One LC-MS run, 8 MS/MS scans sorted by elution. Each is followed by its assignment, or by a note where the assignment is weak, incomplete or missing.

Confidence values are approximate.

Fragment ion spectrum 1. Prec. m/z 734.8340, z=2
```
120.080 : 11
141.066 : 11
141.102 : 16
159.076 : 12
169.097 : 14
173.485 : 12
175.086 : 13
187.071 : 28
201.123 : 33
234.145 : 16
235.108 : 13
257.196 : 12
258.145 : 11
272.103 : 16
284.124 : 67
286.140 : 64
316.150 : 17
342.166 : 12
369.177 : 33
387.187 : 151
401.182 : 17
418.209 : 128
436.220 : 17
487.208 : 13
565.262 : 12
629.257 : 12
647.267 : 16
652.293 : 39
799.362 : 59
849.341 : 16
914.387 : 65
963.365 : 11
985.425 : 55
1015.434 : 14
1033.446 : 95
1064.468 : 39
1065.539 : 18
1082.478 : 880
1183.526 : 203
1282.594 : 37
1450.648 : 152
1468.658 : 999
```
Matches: unassigned

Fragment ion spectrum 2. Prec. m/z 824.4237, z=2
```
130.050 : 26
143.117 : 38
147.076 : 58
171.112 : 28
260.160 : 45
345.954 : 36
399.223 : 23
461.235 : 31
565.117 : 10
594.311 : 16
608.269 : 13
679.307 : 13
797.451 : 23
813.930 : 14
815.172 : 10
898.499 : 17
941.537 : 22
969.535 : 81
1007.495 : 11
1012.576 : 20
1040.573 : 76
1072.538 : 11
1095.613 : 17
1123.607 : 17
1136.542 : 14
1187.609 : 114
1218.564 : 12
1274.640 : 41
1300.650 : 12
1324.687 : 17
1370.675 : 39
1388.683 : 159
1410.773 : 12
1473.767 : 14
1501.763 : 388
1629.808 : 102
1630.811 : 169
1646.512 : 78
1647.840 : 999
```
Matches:
- AVIDIERTAAM[+15.9949]SNLQ: 0.99
Chemical formula: C68H118N20O25S | Explained intensity: 84% | Stretches of unproven order: A1-V2, I3-D4
Annotated peaks:
```
130.050 : 26 [y1-NH3]
143.117 : 38 [a2]
147.076 : 58 [y1]
171.112 : 28 [b2]
260.160 : 45 [y2]
345.954 : 36 [?]
399.223 : 23 [b4]
461.235 : 31 [y4]
565.117 : 10 [?]
594.311 : 16 [b11^2]
608.269 : 13 [y5]
679.307 : 13 [y6]
797.451 : 23 [b7]
813.930 : 14 [?]
815.172 : 10 [?]
898.499 : 17 [b8]
941.537 : 22 [a9]
969.535 : 81 [b9]
1007.495 : 11 [y9]
1012.576 : 20 [a10]
1040.573 : 76 [b10]
1072.538 : 11 [y10-CH4SO]
1095.613 : 17 [?]
1123.607 : 17 [b11-CH4SO]
1136.542 : 14 [y10]
1187.609 : 114 [b11]
1218.564 : 12 [?]
1274.640 : 41 [b12]
1300.650 : 12 [y12-CH4SO]
1324.687 : 17 [b13-CH4SO]
1370.675 : 39 [b13-H2O]
1388.683 : 159 [b13]
1410.773 : 12 [?]
1473.767 : 14 [a14]
1501.763 : 388 [b14]
1629.808 : 102 [?]
1630.811 : 169 [?]
1646.512 : 78 [?]
1647.840 : 999 [prec]
```

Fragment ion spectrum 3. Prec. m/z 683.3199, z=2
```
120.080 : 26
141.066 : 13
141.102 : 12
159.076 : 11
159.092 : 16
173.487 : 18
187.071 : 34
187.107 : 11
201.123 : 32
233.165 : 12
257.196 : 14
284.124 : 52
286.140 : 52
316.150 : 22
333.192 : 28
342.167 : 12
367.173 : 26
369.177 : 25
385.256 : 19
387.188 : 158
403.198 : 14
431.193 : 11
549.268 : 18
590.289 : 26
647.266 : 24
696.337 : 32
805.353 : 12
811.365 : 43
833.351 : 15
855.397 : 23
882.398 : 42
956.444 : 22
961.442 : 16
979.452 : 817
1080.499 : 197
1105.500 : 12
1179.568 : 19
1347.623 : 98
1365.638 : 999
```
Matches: not identified

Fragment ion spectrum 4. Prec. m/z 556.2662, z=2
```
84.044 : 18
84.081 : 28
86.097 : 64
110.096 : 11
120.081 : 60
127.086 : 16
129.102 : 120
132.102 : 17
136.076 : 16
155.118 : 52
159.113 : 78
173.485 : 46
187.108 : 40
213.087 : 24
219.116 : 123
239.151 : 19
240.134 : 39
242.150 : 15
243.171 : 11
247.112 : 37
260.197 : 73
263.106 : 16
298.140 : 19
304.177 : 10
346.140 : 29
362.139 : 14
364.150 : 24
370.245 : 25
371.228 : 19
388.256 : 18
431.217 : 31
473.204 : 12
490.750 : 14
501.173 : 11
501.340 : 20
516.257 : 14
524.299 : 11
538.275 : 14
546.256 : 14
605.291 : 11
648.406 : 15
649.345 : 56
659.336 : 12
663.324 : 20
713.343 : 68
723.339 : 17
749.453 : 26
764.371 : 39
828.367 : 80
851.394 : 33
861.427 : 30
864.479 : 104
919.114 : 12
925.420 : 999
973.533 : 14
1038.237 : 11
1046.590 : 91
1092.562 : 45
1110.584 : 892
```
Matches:
- SVPDFRFPM[+15.9949]: 0.60
Annotated peaks:
```
84.044 : 18 [?]
84.081 : 28 [?]
86.097 : 64 [?]
110.096 : 11 [?]
120.081 : 60 [immonium F]
127.086 : 16 [?]
129.102 : 120 [?]
132.102 : 17 [?]
136.076 : 16 [?]
155.118 : 52 [?]
159.113 : 78 [a2]
173.485 : 46 [?]
187.108 : 40 [b2]
213.087 : 24 [?]
219.116 : 123 [?]
239.151 : 19 [?]
240.134 : 39 [?]
242.150 : 15 [?]
243.171 : 11 [?]
247.112 : 37 [?]
260.197 : 73 [?]
263.106 : 16 [y2]
298.140 : 19 [?]
304.177 : 10 [?]
346.140 : 29 [?]
362.139 : 14 [?]
364.150 : 24 [?]
370.245 : 25 [?]
371.228 : 19 [?]
388.256 : 18 [?]
431.217 : 31 [?]
473.204 : 12 [?]
490.750 : 14 [?]
501.173 : 11 [?]
501.340 : 20 [?]
516.257 : 14 [int(PDFR)]
524.299 : 11 [?]
538.275 : 14 [?]
546.256 : 14 [b5]
605.291 : 11 [?]
648.406 : 15 [?]
649.345 : 56 [y5-CH4SO]
659.336 : 12 [?]
663.324 : 20 [int(PDFRF)]
713.343 : 68 [y5]
723.339 : 17 [?]
749.453 : 26 [?]
764.371 : 39 [y6-CH4SO]
828.367 : 80 [y6]
851.394 : 33 [?]
861.427 : 30 [y7-CH4SO]
864.479 : 104 [?]
919.114 : 12 [?]
925.420 : 999 [y7]
973.533 : 14 [?]
1038.237 : 11 [?]
1046.590 : 91 [?]
1092.562 : 45 [?]
1110.584 : 892 [?]
```
Further peaks fit a co-eluting peptide: M[+15.9949]VDTFLQKL, charge 2, m/z 555.80; its peaks: 132.102 y1; 247.112 b2; 260.197 y2; 362.139 b3; 388.256 y3; 501.340 y4; 648.406 y5; 723.339 b6; 749.453 y6; 851.394 b7; 864.479 y7

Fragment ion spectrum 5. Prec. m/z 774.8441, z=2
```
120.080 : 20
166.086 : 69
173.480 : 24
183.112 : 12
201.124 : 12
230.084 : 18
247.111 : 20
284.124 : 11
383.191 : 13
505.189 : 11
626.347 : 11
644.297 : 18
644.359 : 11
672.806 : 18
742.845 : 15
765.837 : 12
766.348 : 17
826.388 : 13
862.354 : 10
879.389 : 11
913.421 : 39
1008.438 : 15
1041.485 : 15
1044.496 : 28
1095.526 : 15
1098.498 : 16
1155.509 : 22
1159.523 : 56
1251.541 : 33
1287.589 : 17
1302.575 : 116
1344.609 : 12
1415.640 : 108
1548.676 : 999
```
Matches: no peptide assigned

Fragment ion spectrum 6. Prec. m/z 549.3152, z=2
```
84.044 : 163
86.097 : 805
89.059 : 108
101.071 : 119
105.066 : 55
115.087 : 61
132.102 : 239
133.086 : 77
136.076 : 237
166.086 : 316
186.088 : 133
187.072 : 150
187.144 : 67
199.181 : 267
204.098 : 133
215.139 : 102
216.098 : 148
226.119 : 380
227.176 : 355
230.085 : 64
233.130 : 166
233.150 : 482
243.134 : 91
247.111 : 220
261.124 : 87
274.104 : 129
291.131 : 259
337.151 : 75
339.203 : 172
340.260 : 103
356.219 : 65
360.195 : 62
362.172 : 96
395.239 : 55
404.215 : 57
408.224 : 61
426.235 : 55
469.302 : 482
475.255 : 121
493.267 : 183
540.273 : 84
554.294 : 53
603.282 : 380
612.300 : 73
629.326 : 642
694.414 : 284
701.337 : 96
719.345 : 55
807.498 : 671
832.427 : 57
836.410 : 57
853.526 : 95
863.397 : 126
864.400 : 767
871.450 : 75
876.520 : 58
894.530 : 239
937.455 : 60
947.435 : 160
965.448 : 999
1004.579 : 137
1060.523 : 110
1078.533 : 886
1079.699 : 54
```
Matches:
- LLLEPQISQG: 0.95
Chemical formula: C49H84N12O16 | Explained intensity: 43% | Stretches of unproven order: P5-Q6, Q9-G10
Annotated peaks:
```
84.044 : 163 [immonium E-H2O]
86.097 : 805 [immonium L/I]
89.059 : 108 [?]
101.071 : 119 [immonium Q]
105.066 : 55 [?]
115.087 : 61 [?]
132.102 : 239 [?]
133.086 : 77 [?]
136.076 : 237 [?]
166.086 : 316 [?]
186.088 : 133 [y2-H2O]
187.072 : 150 [y2-NH3]
187.144 : 67 [?]
199.181 : 267 [a2]
204.098 : 133 [y2]
215.139 : 102 [?]
216.098 : 148 [?]
226.119 : 380 [?]
227.176 : 355 [b2]
230.085 : 64 [?]
233.130 : 166 [?]
233.150 : 482 [?]
243.134 : 91 [?]
247.111 : 220 [?]
261.124 : 87 [?]
274.104 : 129 [y3-NH3]
291.131 : 259 [y3]
337.151 : 75 [?]
339.203 : 172 [int(PQI)]
340.260 : 103 [b3]
356.219 : 65 [int(LLE)]
360.195 : 62 [?]
362.172 : 96 [?]
395.239 : 55 [?]
404.215 : 57 [y4]
408.224 : 61 [?]
426.235 : 55 [int(PQIS)]
469.302 : 482 [b4]
475.255 : 121 [?]
493.267 : 183 [?]
540.273 : 84 [?]
554.294 : 53 [int(PQISQ)]
603.282 : 380 [?]
612.300 : 73 [y6-NH3]
629.326 : 642 [y6]
694.414 : 284 [b6]
701.337 : 96 [?]
719.345 : 55 [?]
807.498 : 671 [b7]
832.427 : 57 [?]
836.410 : 57 [?]
853.526 : 95 [?]
863.397 : 126 [?]
864.400 : 767 [?]
871.450 : 75 [y8]
876.520 : 58 [b8-H2O]
894.530 : 239 [b8]
937.455 : 60 [?]
947.435 : 160 [?]
965.448 : 999 [?]
1004.579 : 137 [b9-H2O]
1060.523 : 110 [?]
1078.533 : 886 [?]
1079.699 : 54 [?]
```
Further peaks fit a co-eluting peptide: VM[+15.9949]IGGEPYTL, charge 2, m/z 548.27; its peaks: 132.102 y1; 233.150 y2; 247.111 b2; 360.195 b3; 493.267 y4; 603.282 b6; 863.397 b8

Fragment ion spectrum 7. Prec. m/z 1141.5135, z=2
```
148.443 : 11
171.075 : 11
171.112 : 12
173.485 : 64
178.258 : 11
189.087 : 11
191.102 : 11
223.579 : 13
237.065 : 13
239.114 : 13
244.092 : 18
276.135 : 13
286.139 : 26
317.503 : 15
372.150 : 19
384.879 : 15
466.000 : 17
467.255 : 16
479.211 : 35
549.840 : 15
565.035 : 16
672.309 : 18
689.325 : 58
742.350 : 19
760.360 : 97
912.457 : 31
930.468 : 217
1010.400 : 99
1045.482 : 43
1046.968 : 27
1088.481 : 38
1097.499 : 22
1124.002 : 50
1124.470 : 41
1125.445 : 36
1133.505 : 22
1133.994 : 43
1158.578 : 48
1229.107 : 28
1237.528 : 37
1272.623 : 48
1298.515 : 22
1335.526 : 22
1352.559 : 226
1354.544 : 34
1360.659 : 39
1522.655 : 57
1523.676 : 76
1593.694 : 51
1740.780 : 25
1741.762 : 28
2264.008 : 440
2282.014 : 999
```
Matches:
- GLDQQFAGLDLNSSDNQSGGSTA: 0.99
Chemical formula: C92H144N28O40 | Explained intensity: 65% | Stretches of unproven order: G1-L2, G8-L9, S13-Q17, S18-S21, T22-A23
Annotated peaks:
```
148.443 : 11 [?]
171.075 : 11 [?]
171.112 : 12 [b2]
173.485 : 64 [?]
178.258 : 11 [?]
189.087 : 11 [?]
191.102 : 11 [y2]
223.579 : 13 [?]
237.065 : 13 [?]
239.114 : 13 [?]
244.092 : 18 [?]
276.135 : 13 [int(FAG)]
286.139 : 26 [b3]
317.503 : 15 [?]
372.150 : 19 [int(DQQ)]
384.879 : 15 [?]
466.000 : 17 [?]
467.255 : 16 [?]
479.211 : 35 [y6]
549.840 : 15 [?]
565.035 : 16 [?]
672.309 : 18 [b6-NH3]
689.325 : 58 [b6]
742.350 : 19 [b7-H2O]
760.360 : 97 [b7]
912.457 : 31 [b9-H2O]
930.468 : 217 [b9]
1010.400 : 99 [y11]
1045.482 : 43 [b10]
1046.968 : 27 [?]
1088.481 : 38 [?]
1097.499 : 22 [?]
1124.002 : 50 [?]
1124.470 : 41 [?]
1125.445 : 36 [?]
1133.505 : 22 [?]
1133.994 : 43 [?]
1158.578 : 48 [b11]
1229.107 : 28 [?]
1237.528 : 37 [y13]
1272.623 : 48 [b12]
1298.515 : 22 [?]
1335.526 : 22 [y14-NH3]
1352.559 : 226 [y14]
1354.544 : 34 [?]
1360.659 : 39 [?]
1522.655 : 57 [y16]
1523.676 : 76 [?]
1593.694 : 51 [y17]
1740.780 : 25 [y18]
1741.762 : 28 [?]
2264.008 : 440 [?]
2282.014 : 999 [prec]
```

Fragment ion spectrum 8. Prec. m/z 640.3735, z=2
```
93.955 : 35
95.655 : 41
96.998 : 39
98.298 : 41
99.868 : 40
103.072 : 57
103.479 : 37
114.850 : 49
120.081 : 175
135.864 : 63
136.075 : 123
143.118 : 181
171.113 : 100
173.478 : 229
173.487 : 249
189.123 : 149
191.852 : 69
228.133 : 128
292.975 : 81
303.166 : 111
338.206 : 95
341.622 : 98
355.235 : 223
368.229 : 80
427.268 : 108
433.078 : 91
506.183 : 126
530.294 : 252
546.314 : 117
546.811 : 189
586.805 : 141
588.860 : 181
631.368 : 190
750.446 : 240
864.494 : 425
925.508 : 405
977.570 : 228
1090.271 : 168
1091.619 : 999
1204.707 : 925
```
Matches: no confident match

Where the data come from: Biological source: Homo sapiens. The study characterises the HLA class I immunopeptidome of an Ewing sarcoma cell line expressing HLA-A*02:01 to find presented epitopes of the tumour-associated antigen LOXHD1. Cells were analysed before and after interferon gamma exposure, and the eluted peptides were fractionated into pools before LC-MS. Recorded for this sample: run type: fraction series; strain: SK-N-MC expressing HLA-A*02:01; material: cells; health: Ewing sarcoma; treatment: untreated; extract: HLA class I peptides (bb7.2 immunoprecipitation); fraction: 1. Keep in mind that nobody digested this sample with a protease before measuring it. Recorded on Orbitrap Fusion.